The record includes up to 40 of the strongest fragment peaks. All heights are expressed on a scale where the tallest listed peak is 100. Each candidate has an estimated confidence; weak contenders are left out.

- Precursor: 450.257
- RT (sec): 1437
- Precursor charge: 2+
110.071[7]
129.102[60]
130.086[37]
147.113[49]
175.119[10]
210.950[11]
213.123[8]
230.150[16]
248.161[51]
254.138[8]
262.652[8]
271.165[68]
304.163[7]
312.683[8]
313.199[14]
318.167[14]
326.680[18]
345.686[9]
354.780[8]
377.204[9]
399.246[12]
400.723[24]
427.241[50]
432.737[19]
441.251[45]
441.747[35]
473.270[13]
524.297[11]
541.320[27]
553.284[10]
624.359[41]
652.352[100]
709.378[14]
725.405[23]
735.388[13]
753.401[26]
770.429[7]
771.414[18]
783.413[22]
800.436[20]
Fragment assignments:
| m/z | ion |
|---|---|
| 129.102 | a_2 |
| 130.086 | y_1-NH3 |
| 147.113 | y_1 |
| 230.150 | y_2-H2O |
| 248.161 | y_2 |
| 254.138 | b_5-NH3^2 |
| 262.652 | b_5^2 |
| 313.199 | b_3 |
| 318.167 | b_6-NH3^2 |
| 326.680 | b_6^2 |
| 377.204 | b_7^2 |
| 399.246 | a_4 |
| 400.723 | y_7^2 |
| 427.241 | b_4 |
| 441.251 | precursor-H2O^2 |
| 441.747 | precursor-NH3^2 |
| 473.270 | y_4 |
| 524.297 | b_5 |
| 624.359 | a_6 |
| 652.352 | b_6 |
| 725.405 | y_6-H2O |
| 735.388 | b_7-H2O |
| 753.401 | b_7 |
| 783.413 | y_7-NH3 |
| 800.436 | y_7 |
ID: VGRNPQTK, 99%
Mods: none
Elemental formula: C37H66N14O12
Calculated mass: 898.4985 Da
Intensity explained: 76%
Bonds covered: 6 of 7
Protein match: Integration host factor subunit alpha (GQ588_01185, A0A857DEZ4)
Position in protein: 59-66
Taxon: Dehalobacter restrictus

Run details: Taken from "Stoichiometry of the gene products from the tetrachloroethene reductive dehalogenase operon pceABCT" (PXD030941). Organism(s): Dehalobacter restrictus. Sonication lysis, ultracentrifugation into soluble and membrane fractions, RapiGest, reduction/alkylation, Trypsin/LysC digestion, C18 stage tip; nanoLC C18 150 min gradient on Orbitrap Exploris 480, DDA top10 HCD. For digestion, trypsin was used. Which instrument and fragmentation? Orbitrap Exploris 480 and HCD.